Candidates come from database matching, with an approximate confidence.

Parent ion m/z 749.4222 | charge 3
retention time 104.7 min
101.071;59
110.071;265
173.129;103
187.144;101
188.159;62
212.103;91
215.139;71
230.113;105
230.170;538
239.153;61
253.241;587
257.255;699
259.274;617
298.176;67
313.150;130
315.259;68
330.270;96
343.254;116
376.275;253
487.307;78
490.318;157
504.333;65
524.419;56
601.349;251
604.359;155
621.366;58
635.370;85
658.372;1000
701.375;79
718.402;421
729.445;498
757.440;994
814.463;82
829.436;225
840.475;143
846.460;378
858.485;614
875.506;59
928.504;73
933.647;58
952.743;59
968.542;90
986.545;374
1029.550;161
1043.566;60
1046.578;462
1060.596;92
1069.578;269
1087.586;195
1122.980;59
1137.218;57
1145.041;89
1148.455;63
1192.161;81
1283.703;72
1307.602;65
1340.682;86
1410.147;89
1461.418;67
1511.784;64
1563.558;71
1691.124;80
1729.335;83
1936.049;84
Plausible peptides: {"(tmt)-ISGNGVTQTITVQNNNK(tmt)": "99%"}
Modified residues: a TMT 6/10/11-plex tag on the N-terminus and a TMT 6/10/11-plex tag on K17
Error: +0.7 ppm
Backbone bonds with an ion: 14 of 16
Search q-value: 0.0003
From protein: Hemicentin (MGAL_10B039176, A0A8B6HCL2)
Species: Mytilus galloprovincialis
Peak labels:
  376.275 y1
  490.318 y2
  604.359 y3
  718.402 y4
  846.460 y5
  1046.578 y7
  343.254 b1
  487.307 b3
  601.349 b4
  658.372 b5
  757.440 b6
  858.485 b7
  986.545 b8
  1087.586 b9
  701.375 y4-NH3
  829.436 y5-NH3
  928.504 y6-NH3
  1029.550 y7-NH3
  840.475 b7-H2O
  968.542 b8-H2O
  1069.578 b9-H2O
  1283.703 b11-H2O
  315.259 a1
  729.445 a6
  187.144 internal TI-CO
  212.103 internal TQ-H2O
  215.139 internal TI
  230.113 internal TQ
  101.071 Imm-Q
  230.170 tag ion

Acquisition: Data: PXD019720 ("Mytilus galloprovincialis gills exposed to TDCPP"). Biological source: Mytilus galloprovincialis. The sample: run type: fraction series; material: gills; mixed conditions: control, solvent control (acetone) and TDCPP 10 µg/L at 7 and 28 days; extract: high pH reversed-phase peptide fraction; fraction: fraction 6. Protein cleavage by trypsin. Tandem mass spectra were obtained on LTQ Orbitrap Elite.